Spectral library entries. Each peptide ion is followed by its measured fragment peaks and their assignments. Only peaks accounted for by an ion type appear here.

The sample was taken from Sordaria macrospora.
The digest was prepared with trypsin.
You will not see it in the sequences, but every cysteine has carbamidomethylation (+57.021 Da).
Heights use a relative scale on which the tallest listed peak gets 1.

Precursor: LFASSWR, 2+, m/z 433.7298
86.10 [0.863] "imm L/I"
120.08 [0.734] "imm F"
158.09 [0.029] "y1-NH3"
175.12 [0.102] "y1"
191.12 [0.056] "FA-CO internal"
219.11 [0.032] "FA internal"
233.16 [0.829] "a2"
261.16 [0.229] "b2"
274.12 [0.026] "SW internal"
344.17 [0.049] "y2-NH3"
361.20 [0.012] "y2"
368.18 [0.014] "y6-H2O^2"
431.21 [0.018] "y3-NH3"
448.23 [0.040] "y3"
518.23 [0.011] "y4-NH3"
535.26 [0.286] "y4"
588.29 [0.063] "y5-H2O"
589.27 [0.025] "y5-NH3"
606.30 [1.000] "y5"
753.37 [0.217] "y6"
Match confidence: high

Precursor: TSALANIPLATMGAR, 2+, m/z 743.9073
157.13 [0.012] "AL-CO internal"
171.08 [0.059] "b2-H2O"
175.12 [0.020] "y1"
185.13 [0.022] "AL internal"
186.09 [0.014] "AN internal"
189.09 [0.013] "b2"
242.11 [0.130] "b3-H2O"
254.15 [0.013] "SAL-H2O internal"
260.12 [0.101] "b3"
272.16 [0.020] "SAL internal"
299.17 [0.032] "LAN internal"
303.18 [0.011] "y3"
325.19 [0.011] "NIP internal"
343.20 [0.013] "SALA internal"
345.21 [0.022] "a4"
355.20 [0.020] "b4-H2O"
370.21 [0.015] "ALAN internal"
373.21 [0.033] "b4"
426.24 [0.034] "b5-H2O"
444.24 [0.027] "b5"
535.27 [0.017] "y5"
540.28 [0.033] "b6-H2O"
541.26 [0.073] "b6-NH3"
558.29 [0.035] "b6"
606.30 [0.023] "y6"
653.37 [0.014] "b7-H2O"
654.34 [0.014] "b7-NH3"
671.37 [0.058] "b7"
719.39 [0.021] "y7"
798.43 [0.015] "y8-H2O"
799.41 [0.027] "y8-NH3"
816.44 [1.000] "y8"
929.52 [0.119] "y9"
1026.54 [0.020] "y10-NH3"
1043.57 [0.277] "y10"
1097.58 [0.012] "y11-NH3"
1114.60 [0.205] "y11"
1227.68 [0.031] "y12"
Match confidence: high

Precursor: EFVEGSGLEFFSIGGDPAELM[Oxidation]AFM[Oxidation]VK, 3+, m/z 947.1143
230.08 [0.037] "GGD internal"
246.18 [0.139] "y2"
249.12 [0.340] "a2"
259.11 [0.051] "b2-H2O"
277.12 [0.364] "b2"
298.14 [0.272] "PAE internal"
343.16 [0.151] "IGGD internal"
358.18 [0.210] "b3-H2O"
393.21 [0.248] "y3"
540.28 [0.176] "y4"
547.32 [0.057] "y5-CH4SO"
558.26 [0.055] "PAELM[Oxidation] internal"
611.32 [0.347] "y5"
694.35 [0.123] "y6-CH4SO"
706.31 [0.073] "b7"
758.36 [0.422] "y6"
807.44 [0.332] "y7-CH4SO"
819.38 [0.112] "b8"
871.43 [0.207] "y7"
930.42 [0.107] "b9-H2O"
1000.48 [0.209] "y8"
1095.49 [0.248] "b10"
1104.57 [0.803] "y10-CH4SO"
1168.58 [0.747] "y10"
1169.58 [1.000] "y10 iso1"
1397.64 [0.135] "y13"
Match confidence: high